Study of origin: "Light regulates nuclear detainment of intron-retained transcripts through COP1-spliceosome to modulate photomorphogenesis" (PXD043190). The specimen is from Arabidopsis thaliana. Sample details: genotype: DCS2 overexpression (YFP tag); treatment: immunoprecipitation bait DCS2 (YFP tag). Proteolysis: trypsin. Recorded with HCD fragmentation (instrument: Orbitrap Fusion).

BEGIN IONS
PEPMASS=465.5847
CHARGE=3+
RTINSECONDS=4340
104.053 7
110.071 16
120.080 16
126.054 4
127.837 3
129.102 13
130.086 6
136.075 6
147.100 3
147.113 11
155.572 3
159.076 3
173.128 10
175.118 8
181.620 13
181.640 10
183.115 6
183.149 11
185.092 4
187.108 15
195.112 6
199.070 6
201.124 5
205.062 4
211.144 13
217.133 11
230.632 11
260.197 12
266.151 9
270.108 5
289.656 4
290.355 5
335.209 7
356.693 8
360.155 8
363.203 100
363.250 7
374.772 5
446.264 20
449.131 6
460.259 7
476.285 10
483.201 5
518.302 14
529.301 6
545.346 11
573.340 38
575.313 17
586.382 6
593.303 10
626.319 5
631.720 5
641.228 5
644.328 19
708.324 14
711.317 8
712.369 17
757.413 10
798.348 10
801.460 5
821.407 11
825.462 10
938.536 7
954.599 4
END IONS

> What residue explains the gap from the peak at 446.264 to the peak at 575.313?
Difference 129.049, in line with glutamate (E) (residue mass 129.043).

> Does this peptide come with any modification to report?
The answer is no.

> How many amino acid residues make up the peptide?
Its length is 12 residues.

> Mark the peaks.
175.118	y1
446.264	y4
575.313	y5
712.369	y6
356.693	y6²⁺
825.462	y7
938.536	y8
518.302	y9²⁺
360.155	b3
217.133	a2
110.071	imm(H)
120.080	imm(F)

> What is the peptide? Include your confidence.
1. PFDPLLHEAISR | 0.99

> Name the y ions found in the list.
y1, y4, y5, y6, y7, y8 and y9.